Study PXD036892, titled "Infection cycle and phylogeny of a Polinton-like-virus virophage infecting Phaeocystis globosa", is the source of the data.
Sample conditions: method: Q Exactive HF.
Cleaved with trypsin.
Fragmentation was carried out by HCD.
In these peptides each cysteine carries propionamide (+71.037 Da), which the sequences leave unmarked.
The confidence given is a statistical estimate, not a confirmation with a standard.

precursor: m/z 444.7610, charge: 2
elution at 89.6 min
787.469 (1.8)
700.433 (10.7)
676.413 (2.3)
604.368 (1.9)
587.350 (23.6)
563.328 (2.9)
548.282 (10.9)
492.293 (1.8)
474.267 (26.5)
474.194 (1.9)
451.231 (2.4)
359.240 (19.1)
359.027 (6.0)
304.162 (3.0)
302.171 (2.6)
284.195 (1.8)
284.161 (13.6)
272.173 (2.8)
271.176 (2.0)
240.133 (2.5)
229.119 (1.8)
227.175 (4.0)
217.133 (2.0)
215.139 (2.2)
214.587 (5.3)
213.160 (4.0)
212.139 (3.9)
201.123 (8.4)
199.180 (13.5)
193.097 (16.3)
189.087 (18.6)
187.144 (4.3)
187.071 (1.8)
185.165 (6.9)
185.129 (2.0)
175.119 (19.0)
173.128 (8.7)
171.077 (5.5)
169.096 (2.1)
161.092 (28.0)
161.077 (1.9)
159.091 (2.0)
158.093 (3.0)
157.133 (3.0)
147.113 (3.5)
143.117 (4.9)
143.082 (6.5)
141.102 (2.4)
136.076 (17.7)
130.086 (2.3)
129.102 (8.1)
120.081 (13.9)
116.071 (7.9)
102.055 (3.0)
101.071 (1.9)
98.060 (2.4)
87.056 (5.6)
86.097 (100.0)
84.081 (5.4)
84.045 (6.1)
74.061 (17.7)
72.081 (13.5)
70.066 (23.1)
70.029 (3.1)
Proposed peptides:
1) TSLLDALR: near certain
Modifications: none; Chemical formula: C38H69N11O13; Monoisotopic mass: 887.5076 Da; Stretches of unproven order: A6-L7
Peak labels: Imm-L/I at 86.097, a2 at 161.092, y4 at 474.267, y5 at 587.350, y3 at 359.240, y1 at 175.119, b2 at 189.087, a1 at 74.061, b3-H2O at 284.161, internal-LL-CO at 199.180, y6 at 700.433, internal-SL-CO at 173.128, internal-SL at 201.123, b2-H2O at 171.077, internal-LL at 227.175, internal-AL-CO at 157.133, y1-NH3 at 158.093, b3 at 302.171, internal-AL at 185.129, y2-NH3 at 271.176, y7 at 787.469, internal-DA at 187.071, internal-LD at 229.119